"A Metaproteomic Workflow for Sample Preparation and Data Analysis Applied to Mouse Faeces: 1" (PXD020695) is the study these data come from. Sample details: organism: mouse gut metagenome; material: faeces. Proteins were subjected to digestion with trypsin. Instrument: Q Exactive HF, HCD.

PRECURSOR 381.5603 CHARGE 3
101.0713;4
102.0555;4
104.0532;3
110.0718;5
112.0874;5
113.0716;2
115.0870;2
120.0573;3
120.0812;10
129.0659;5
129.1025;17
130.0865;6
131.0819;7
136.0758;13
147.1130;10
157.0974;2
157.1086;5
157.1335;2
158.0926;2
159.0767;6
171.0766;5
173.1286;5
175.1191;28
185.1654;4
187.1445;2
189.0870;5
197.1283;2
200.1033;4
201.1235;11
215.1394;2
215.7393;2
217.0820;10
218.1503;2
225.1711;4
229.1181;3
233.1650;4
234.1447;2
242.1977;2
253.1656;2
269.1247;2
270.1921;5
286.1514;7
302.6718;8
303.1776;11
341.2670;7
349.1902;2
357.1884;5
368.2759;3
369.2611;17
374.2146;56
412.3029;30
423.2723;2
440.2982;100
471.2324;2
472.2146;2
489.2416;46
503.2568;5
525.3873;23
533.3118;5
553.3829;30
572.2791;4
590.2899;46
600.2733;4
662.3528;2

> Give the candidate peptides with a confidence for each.
RIVAITDAQR (99%)

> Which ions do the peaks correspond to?
* 101.0713 = immonium Q
* 112.0874 = immonium R-NH3
* 157.1086 = y1-H2O+
* 158.0926 = y1-NH3+
* 175.1191 = y1+
* 187.1445 = internal-IT-CO
* 189.0870 = internal-TD-CO
* 197.1283 = internal-IT-H2O
* 200.1033 = internal-AQ
* 215.1394 = internal-IT
* 217.0820 = internal-TD
* 242.1977 = a2+
* 253.1656 = b2-NH3+
* 270.1921 = b2+
* 286.1514 = y2-NH3+
* 303.1776 = y2+
* 341.2670 = a3+
* 357.1884 = y3-NH3+
* 369.2611 = b3+
* 374.2146 = y3+
* 412.3029 = a4+
* 423.2723 = b4-NH3+
* 440.2982 = b4+
* 471.2324 = y4-H2O+
* 472.2146 = y4-NH3+
* 489.2416 = y4+
* 525.3873 = a5+
* 553.3829 = b5+
* 572.2791 = y5-H2O+
* 590.2899 = y5+